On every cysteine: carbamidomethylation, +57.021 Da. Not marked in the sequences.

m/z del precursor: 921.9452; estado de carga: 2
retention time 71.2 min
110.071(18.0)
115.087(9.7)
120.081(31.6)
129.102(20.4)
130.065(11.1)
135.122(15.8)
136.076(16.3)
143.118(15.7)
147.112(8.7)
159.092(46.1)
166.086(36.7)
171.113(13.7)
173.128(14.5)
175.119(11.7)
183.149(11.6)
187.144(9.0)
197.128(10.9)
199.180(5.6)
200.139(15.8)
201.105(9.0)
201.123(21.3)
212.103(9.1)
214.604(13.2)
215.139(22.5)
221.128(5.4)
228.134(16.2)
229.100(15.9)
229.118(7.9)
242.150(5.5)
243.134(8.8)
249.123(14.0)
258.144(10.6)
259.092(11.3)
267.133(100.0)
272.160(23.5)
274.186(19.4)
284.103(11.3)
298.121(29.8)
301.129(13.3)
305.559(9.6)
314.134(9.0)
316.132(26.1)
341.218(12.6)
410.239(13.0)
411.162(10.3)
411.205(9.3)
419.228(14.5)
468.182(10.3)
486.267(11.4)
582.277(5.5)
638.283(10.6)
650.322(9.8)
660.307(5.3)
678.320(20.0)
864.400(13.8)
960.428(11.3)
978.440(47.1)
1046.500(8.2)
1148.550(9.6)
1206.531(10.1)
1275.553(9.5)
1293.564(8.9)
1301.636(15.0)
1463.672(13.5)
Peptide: GDHTGPIWNPMSIGITF, very strong
PTMs: none
Chemical formula: C84H123N21O24S
Theoretical neutral mass: 1841.8771 Da
Bond coverage: 10 of 16
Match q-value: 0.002
Cleavage: one end was not made by the enzyme
Matched peaks: 267.133 y2 | 978.440 b9 | 159.092 W immonium | 166.086 y1 | 120.081 F immonium | 298.121 internal PMS-H2O | 316.132 internal PMS | 272.160 internal GIT | 215.139 internal IT | 201.123 internal SI | 678.320 b7 | 110.071 H immonium | 229.100 internal PM | 143.118 internal IG-CO | 419.228 y4-H2O | 173.128 internal SI-CO | 249.123 y2-H2O | 864.400 b8 | 171.113 internal IG | 1463.672 b14 | 301.129 internal WN | 960.428 b9-H2O | 197.128 internal IT-H2O | 258.144 internal SIG | 638.283 b12-H2O++ | 411.162 b4 | 468.182 b5 | 1206.531 b11 | 650.322 a7 | 1148.550 y10-NH3 | 1275.553 b12-H2O | 212.103 internal NP | 201.105 internal PM-CO | 187.144 internal IT-CO | 1293.564 b12 | 660.307 b7-H2O

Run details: Sample from Mus musculus. The sample: treatment: pulsed SILAC heavy lysine diet. The peptides come from proteins digested with trypsin. Fragmented by HCD.